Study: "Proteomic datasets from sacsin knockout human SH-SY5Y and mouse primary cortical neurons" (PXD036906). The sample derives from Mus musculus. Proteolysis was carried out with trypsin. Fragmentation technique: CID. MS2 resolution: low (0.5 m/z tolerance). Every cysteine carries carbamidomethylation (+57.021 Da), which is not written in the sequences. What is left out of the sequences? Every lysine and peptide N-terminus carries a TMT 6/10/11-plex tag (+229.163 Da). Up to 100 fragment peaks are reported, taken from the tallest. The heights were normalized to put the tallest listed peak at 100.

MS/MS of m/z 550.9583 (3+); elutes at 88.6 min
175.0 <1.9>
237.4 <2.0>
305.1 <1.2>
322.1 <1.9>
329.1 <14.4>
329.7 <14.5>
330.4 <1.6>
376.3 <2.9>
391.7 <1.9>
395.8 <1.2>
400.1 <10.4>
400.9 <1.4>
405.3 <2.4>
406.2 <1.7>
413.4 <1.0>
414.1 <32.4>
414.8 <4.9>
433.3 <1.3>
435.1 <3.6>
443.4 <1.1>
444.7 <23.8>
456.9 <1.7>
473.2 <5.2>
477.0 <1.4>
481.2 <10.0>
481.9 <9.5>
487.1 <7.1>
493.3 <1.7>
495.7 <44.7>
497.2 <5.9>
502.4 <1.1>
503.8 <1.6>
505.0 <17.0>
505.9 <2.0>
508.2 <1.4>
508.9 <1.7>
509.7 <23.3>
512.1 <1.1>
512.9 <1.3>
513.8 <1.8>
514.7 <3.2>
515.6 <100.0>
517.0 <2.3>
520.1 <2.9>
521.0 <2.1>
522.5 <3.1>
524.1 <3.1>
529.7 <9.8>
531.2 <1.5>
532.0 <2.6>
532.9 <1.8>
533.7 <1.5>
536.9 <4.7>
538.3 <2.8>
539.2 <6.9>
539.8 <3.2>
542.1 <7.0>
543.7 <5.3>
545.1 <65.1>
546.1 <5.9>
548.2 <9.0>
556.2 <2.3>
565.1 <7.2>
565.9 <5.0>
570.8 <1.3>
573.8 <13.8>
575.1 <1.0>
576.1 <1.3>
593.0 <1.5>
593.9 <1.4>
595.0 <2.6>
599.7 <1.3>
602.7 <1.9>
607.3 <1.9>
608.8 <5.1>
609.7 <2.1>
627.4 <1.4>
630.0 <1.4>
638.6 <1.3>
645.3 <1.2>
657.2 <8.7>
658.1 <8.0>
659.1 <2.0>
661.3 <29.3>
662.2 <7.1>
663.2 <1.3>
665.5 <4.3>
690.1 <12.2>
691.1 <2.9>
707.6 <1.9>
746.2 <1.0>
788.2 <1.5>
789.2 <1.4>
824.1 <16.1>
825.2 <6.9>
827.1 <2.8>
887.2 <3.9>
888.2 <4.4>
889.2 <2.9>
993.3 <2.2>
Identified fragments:
mz,ion
545.1,parent-H2O+++
495.7,b_6++
414.1,b_5++
661.3,y_5
505.0,b_2
573.8,y_9++
690.1,b_4
481.2,y_7++
529.7,y_8-NH3++ or y_8-H2O++
548.2,y_4
662.2,y_5 iso1
608.8,b_8++
435.1,y_3
691.1,b_4 iso1
538.3,y_8++
505.9,b_2 iso1
Candidate peptides:
1. CDANHYIILFR [confident, 99%]
PTMs: only the fixed ones
Elemental formula: C72[13C]4H116N19[15N]O19S
Theoretical neutral mass: 1649.8551 Da
Bond coverage: 7 of 10
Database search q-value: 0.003
Protein match: Calmodulin-regulated spectrin-associated protein 1 (Camsap1, A2AHC3)
Organism: Mus musculus
Observed mass: 1649.853 Da